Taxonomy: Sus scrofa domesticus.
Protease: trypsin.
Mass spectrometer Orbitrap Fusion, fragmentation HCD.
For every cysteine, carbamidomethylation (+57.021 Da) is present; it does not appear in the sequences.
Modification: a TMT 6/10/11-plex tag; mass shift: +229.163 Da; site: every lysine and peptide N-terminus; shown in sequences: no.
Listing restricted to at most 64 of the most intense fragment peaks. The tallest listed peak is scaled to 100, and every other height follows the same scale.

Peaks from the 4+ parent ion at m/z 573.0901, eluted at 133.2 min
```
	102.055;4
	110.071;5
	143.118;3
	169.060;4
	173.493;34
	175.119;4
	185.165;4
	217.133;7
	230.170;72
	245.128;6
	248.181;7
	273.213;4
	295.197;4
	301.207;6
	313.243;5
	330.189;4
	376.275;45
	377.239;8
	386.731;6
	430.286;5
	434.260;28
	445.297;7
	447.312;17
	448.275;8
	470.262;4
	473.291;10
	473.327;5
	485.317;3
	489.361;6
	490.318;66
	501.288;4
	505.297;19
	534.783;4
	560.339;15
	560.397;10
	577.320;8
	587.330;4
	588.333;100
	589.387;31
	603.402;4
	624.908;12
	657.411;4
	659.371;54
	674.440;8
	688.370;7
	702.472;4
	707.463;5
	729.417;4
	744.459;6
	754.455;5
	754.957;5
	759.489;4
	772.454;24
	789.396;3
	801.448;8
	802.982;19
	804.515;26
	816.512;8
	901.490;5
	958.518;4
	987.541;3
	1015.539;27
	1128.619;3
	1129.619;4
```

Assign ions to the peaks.
ion	m/z
y1 +K	376.28
y2 +A	447.31
y3 +I	560.40
y4 +F	707.46
y5 +P	804.52
y7 2+ +SK	624.91
y8 2+ +V	674.44
y9 2+ +C	754.46
y10 2+ +P	802.98
b1 +F	377.24
b2 +G	434.26
b4 +PG	588.33
y2-NH3	430.29
a4	560.34
PCVSK internal	801.45
whole tag	230.17
y9 2+ 13C	754.96

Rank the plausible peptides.
FGPGPPCVSKPFIAK, almost certain, 99%

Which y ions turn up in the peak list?
y1, y2, y3, y4, y5, y7, y8, y9 and y10.

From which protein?
Titin (A0A480SN35), residues 9658 to 9672; number of other genes with the same peptide: 18.

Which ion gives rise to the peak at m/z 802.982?
m/z 802.982 corresponds to y10 2+, i.e. the last 10 residues (PCVSKPFIAK), charge 2+.

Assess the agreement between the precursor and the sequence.
The theoretical m/z is 573.0904, which gives an error of -0.5 ppm.